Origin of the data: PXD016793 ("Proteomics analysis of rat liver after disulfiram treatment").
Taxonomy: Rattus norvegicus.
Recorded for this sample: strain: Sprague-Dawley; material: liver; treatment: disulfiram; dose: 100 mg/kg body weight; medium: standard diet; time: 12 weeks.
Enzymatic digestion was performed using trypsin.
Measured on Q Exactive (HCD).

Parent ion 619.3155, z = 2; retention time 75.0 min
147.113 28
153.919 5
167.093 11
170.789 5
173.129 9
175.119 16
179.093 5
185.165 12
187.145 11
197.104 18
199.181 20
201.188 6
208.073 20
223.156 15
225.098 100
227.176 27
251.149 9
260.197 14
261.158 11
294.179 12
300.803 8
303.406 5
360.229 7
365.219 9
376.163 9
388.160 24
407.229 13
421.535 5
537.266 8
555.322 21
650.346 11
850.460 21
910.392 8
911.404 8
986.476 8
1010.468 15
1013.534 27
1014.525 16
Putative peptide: SHYTVLGDAFK, probability 99%
Formula: C57H84N14O17 | Calculated mass: 1236.6139 Da | Cleavages seen: 7 of 10 | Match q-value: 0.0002 | Order not shown by the fragments: S1-H2, T4-V5, G7-D8
Identified fragments:
- 147.113: y1
- 197.104: a2
- 225.098: b2
- 294.179: y2
- 365.219: y3
- 388.160: b3
- 537.266: y5
- 650.346: y6
- 850.460: y8
- 1013.534: y9